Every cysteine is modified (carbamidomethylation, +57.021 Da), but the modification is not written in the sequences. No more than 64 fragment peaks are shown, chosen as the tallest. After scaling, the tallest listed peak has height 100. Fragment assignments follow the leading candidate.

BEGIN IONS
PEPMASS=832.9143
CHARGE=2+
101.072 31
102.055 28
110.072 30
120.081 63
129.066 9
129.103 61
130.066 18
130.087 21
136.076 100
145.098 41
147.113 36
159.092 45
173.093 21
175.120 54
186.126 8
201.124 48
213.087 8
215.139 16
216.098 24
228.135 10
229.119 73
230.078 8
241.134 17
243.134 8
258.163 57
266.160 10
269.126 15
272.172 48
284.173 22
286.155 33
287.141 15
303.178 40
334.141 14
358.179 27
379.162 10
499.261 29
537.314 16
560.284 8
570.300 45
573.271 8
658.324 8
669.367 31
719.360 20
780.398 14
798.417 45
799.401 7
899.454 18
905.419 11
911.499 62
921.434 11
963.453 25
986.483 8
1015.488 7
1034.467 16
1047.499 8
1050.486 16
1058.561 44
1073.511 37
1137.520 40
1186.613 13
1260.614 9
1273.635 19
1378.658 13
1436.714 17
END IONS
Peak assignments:
imm(Y)	136.076
b2	229.119
imm(F)	120.081
y8	911.499
y1-18	129.103
a2	201.124
y5	570.300
y7	798.417
y9	1058.561
y1	147.113
y6	669.367
imm(Q)	101.072
imm(H)	110.072
y4	499.261
imm(E)	102.055
int(SQ)	216.098
y2	284.173
y1-17	130.087
y11	1273.635
y12	1436.714
int(LE-28)	215.139
y7-18	780.398
y10	1186.613
int(YSQ)	379.162
y2-18	266.160
int(LE)	243.134
Match: VEYSQFLEVASQHK - high, 99%
Mods: none
Monoisotopic mass: 1663.8206 Da
Matched intensity: 54%
Bonds covered: 11 of 13
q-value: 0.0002
Species: Trypanosoma brucei
Neutral mass: 1663.814 Da

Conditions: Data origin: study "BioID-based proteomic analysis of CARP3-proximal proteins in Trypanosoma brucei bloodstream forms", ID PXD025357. The sample material stems from Trypanosoma brucei. Sample details: material: cells; time: bloodstream form. Enzyme: trypsin. Spectra were acquired on Q Exactive. Processing: isotope clusters collapsed and converted to charge 1; other peaks left as measured.